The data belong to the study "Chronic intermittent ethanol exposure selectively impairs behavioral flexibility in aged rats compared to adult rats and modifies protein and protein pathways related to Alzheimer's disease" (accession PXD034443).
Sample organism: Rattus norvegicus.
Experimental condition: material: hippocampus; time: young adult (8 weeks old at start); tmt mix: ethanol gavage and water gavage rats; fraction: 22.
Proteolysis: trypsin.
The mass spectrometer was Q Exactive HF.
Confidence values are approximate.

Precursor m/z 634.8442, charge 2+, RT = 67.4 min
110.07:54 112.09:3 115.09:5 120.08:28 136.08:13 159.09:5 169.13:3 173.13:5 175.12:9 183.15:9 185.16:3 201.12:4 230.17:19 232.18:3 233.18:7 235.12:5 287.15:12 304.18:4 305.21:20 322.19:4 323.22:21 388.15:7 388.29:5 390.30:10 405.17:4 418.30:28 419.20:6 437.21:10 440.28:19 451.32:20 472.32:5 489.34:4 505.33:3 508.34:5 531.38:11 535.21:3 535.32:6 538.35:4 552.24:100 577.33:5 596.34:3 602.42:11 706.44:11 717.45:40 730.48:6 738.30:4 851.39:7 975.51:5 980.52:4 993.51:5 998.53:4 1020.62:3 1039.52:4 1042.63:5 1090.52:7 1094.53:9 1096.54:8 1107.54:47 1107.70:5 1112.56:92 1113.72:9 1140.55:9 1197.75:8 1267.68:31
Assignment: [+304.2071]-LIADFRDD [very strong]
Modified residues: a TMTpro tag on the N-terminus | Theoretical neutral mass: 1267.6733 Da | Precursor mass error: +0.4 ppm | Intensity explained: 34% | Protein match: Aspartate aminotransferase, cytoplasmic (Got1, P13221) | Species: Rattus norvegicus | Peptide ends: one end was not made by the enzyme | Residues the ladder does not order: none
Assigned peaks:
m/z 405.17: y3
m/z 552.24: y4
m/z 738.30: y6
m/z 851.39: y7
m/z 418.30: b1
m/z 531.38: b2
m/z 602.42: b3
m/z 717.45: b4
m/z 1020.62: b6
m/z 388.15: y3-NH3
m/z 535.21: y4-NH3
m/z 390.30: a1
m/z 419.20: int(DFR)
m/z 112.09: R-NH3 immonium
m/z 120.08: F immonium
m/z 305.21: whole tag